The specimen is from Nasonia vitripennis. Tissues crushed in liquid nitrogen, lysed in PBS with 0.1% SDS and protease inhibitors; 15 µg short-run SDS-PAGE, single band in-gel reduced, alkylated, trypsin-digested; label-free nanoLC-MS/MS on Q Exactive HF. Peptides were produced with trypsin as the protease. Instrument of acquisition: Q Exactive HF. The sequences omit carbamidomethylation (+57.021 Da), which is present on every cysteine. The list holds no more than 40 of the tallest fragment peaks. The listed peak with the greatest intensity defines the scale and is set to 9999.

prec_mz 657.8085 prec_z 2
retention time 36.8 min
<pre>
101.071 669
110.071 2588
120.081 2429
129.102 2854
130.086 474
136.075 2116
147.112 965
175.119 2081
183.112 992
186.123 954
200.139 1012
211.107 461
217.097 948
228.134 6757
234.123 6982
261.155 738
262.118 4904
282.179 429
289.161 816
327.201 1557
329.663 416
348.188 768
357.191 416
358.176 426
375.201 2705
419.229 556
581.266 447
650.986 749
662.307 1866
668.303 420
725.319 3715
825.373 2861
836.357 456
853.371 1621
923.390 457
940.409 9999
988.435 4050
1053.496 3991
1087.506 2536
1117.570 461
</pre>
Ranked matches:
#1 NFISQGSYENR: 0.99
Chemical formula: C56H83N17O20; Monoisotopic mass: 1313.6000 Da; Mass error: +1.8 ppm; Explained intensity: 56%; Bond coverage: 8 of 10; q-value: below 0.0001; Species: Nasonia vitripennis; Residues whose order the peaks leave open: N1-F2, Y8-E9
Peak assignments: {"940.409": "y8", "234.123": "a2", "262.118": "b2", "1053.496": "y9", "725.319": "y6", "375.201": "b3", "120.081": "F immonium", "136.075": "Y immonium", "175.119": "y1", "853.371": "y7", "289.161": "y2", "101.071": "Q immonium", "923.390": "y8-NH3", "836.357": "y7-NH3", "581.266": "y4", "358.176": "b3-NH3", "668.303": "y5", "357.191": "b3-H2O"}
Probable second peptide in the scan: INVYYNEASGGK/2 at m/z 657.82, with y1 147.112, b2 228.134, y3 261.155, b3 327.201, y4 348.188, y7 662.307, y8 825.373, y9 988.435, y10 1087.506